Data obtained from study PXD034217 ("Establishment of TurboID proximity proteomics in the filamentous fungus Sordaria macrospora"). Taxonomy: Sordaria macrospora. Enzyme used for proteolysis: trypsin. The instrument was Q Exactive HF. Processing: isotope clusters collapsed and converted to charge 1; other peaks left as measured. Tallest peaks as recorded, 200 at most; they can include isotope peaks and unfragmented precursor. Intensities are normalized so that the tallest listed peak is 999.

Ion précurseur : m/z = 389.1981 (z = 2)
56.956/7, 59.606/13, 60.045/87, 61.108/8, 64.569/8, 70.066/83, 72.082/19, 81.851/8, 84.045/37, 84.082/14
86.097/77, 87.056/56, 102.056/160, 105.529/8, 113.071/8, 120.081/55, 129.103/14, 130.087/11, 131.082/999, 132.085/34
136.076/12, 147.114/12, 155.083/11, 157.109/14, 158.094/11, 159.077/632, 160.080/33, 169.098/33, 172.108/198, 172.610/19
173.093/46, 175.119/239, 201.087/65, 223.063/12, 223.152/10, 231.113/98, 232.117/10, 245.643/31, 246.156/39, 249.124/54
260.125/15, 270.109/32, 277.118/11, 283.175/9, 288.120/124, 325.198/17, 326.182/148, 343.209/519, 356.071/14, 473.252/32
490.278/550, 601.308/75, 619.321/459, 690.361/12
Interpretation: SAEFPAR, 99%
Molecular formula: C34H52N10O11
Theoretical neutral mass: 776.3817 Da
Precursor error: -0.1 ppm
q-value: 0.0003
Protein's organism: Sordaria macrospora
Residues whose order the peaks leave open: none
Identified fragments: 60.045 a1 | 70.066 imm(P) | 84.045 imm(E-H2O) | 102.056 imm(E) | 120.081 imm(F) | 131.082 a2 | 132.085 a2 13C | 157.109 y1-H2O | 158.094 y1-NH3 | 159.077 b2 | 160.080 b2 13C | 169.098 internal PA | 173.093 internal AE-CO | 175.119 y1 | 201.087 internal AE | 245.643 y4²⁺ | 246.156 y2 | 249.124 internal EF-CO | 260.125 a3 | 270.109 b3-H2O | 277.118 internal EF | 288.120 b3 | 325.198 y3-H2O | 326.182 y3-NH3 | 343.209 y3 | 473.252 y4-NH3 | 490.278 y4 | 601.308 y5-H2O | 619.321 y5 | 690.361 y6